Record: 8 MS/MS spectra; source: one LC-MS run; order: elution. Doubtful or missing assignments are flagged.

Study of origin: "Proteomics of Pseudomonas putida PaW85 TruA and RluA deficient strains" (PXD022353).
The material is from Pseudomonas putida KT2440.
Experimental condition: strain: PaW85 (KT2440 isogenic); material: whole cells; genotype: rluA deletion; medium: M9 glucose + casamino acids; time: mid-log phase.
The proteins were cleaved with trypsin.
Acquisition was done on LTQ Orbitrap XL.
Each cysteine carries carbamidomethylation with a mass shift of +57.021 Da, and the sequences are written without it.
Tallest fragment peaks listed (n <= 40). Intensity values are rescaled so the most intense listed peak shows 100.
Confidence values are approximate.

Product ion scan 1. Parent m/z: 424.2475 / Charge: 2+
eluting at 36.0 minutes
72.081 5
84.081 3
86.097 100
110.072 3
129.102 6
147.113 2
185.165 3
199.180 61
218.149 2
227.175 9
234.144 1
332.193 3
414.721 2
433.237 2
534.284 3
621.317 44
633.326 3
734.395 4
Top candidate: LISTTNAK (0.99)
Calculated mass: 846.4811 Da
Cleavages seen: 7 of 7
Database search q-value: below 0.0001
Residues the ladder does not order: none
Fragment ions: 147.11: y1 | 218.15: y2 | 332.19: y3 | 433.24: y4 | 534.28: y5 | 621.32: y6 | 734.40: y7 | 227.18: b2 | 129.10: y1-H2O | 199.18: a2 | 84.08: immonium K-NH3 | 86.10: immonium L/I

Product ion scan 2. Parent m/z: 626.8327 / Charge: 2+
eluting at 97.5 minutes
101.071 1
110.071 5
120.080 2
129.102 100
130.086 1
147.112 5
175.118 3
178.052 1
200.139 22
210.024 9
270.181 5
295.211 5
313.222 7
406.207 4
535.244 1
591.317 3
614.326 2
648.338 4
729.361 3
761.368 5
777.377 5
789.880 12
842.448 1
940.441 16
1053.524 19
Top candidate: AKLYELEMQK (0.99)
Calculated mass: 1251.6533 Da
Cleavages seen: 7 of 9
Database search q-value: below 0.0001
Residues the ladder does not order: L6-E7, M8-Q9
Fragment ions: 147.11: y1 | 406.21: y3 | 648.34: y5 | 777.38: y6 | 940.44: y7 | 1053.52: y8 | 591.32: y9^2 | 200.14: b2 | 313.22: b3 | 129.10: y1-H2O | 130.09: y1-NH3 | 295.21: b3-H2O | 101.07: immonium Q

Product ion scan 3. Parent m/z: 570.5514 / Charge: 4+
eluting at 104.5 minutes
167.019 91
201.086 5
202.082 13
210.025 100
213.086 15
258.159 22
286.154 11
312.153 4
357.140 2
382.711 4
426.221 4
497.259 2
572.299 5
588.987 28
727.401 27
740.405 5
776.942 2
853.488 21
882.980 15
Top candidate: SNAELPDVPTKEVQRPELEK (0.60); alternatively something unlisted (0.40)
Fragment ions: 727.40: y12^2 | 776.94: y13^2 | 882.98: y15^2 | 588.99: y15^3 | 202.08: b2 | 312.15: int PDV

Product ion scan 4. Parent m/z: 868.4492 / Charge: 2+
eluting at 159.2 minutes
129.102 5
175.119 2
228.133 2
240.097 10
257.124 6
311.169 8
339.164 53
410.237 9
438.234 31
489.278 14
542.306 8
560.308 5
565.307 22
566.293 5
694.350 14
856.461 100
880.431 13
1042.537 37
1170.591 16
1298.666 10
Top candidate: (pyro)-QQVVQQWPQAAGSLGR (0.99)
Calculated mass: 1734.8802 Da
Cleavages seen: 9 of 15
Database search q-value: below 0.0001
Residues the ladder does not order: Q1-Q2, P8-A10, G12-G15
Fragment ions: 175.12: y1 | 489.28: y5 | 560.31: y6 | 856.46: y9 | 1042.54: y10 | 1170.59: y11 | 1298.67: y12 | 240.10: b2 | 339.16: b3 | 438.23: b4 | 566.29: b5 | 694.35: b6 | 880.43: b7 | 542.31: y6-H2O | 311.17: a3 | 410.24: a4 | 228.13: int QV | 257.12: int QQ

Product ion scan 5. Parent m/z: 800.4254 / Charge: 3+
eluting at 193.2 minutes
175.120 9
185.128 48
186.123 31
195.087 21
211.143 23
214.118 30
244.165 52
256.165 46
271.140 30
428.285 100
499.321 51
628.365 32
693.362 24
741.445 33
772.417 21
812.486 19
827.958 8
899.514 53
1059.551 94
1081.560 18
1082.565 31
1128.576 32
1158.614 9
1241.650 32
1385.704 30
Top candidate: LAALAEKAGMDGLVCSALEAPALK (0.90)
Calculated mass: 2398.2600 Da
Cleavages seen: 11 of 23
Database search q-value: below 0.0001
Residues the ladder does not order: L1-A2, L4-G12, P21-K24
Fragment ions: 428.29: y4 | 499.32: y5 | 628.37: y6 | 741.45: y7 | 812.49: y8 | 899.51: y9 | 1059.55: y10 | 1158.61: y11 | 185.13: b2 | 256.17: b3 | 1128.58: b12 | 1241.65: b13

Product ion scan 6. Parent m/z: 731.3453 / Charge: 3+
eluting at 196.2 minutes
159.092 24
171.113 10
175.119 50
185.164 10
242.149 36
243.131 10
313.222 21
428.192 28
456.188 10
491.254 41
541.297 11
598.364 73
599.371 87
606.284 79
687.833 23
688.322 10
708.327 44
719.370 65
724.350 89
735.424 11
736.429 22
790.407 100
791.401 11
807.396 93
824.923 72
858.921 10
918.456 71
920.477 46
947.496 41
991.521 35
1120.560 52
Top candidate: GLEGSM(ox)QDAAQGIQALDTQSR (0.85); alternatively GLEASMQEAADGIQALDTQSR as its M+1 isotope (0.05)
More than one sequence is compatible with the scan.
Calculated mass: 2191.0175 Da
Cleavages seen: 7 of 20
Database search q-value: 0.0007
Residues the ladder does not order: G1-L2, E3-I13, T18-S20
Fragment ions (top candidate): 175.12: y1 | 491.25: y4 | 606.28: y5 | 719.37: y6 | 790.41: y7 | 918.46: y8 | 171.11: b2

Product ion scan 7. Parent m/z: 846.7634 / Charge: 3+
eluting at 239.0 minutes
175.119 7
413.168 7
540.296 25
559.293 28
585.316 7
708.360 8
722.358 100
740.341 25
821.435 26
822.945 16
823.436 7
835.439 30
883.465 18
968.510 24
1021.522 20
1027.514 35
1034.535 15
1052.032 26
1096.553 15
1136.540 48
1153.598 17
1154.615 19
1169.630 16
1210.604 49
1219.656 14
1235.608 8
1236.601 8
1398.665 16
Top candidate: YGVSKEISYISTGGGAFLEFVEGK (0.90)
Calculated mass: 2537.2690 Da
Cleavages seen: 8 of 23
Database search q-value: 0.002
Residues the ladder does not order: Y1-Y9, S11-T12, G15-A16, E19-K24
Fragment ions: 708.36: y6 | 821.44: y7 | 968.51: y8 | 1096.55: y10 | 1153.60: y11 | 1210.60: y12 | 1398.67: y14 | 1027.51: b9 | 1021.52: y9-H2O | 1136.54: y11-NH3

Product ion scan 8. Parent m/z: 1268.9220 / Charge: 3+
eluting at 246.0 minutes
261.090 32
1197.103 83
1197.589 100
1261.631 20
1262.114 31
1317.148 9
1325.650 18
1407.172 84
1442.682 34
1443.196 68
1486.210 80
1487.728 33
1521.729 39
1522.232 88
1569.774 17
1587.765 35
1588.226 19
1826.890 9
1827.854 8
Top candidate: EMIEEMASAYQEPEQVIAWYYKNDQQLNEVR (0.90)
Calculated mass: 3803.7447 Da
Cleavages seen: 11 of 30
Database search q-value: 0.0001
Residues the ladder does not order: E1-M2, I3-M6, P13-I17, A18-W19, Y20-Q26, L27-R31
Fragment ions: 1569.77: y12 | 1826.89: y14 | 1197.10: y19^2 | 1261.63: y20^2 | 1325.65: y21^2 | 1407.17: y22^2 | 1442.68: y23^2 | 1486.21: y24^2 | 1521.73: y25^2 | 261.09: b2 | 1588.23: b26^2 | 1317.15: y21-NH3^2 | 1443.20: y23^2 iso1 | 1522.23: y25^2 iso1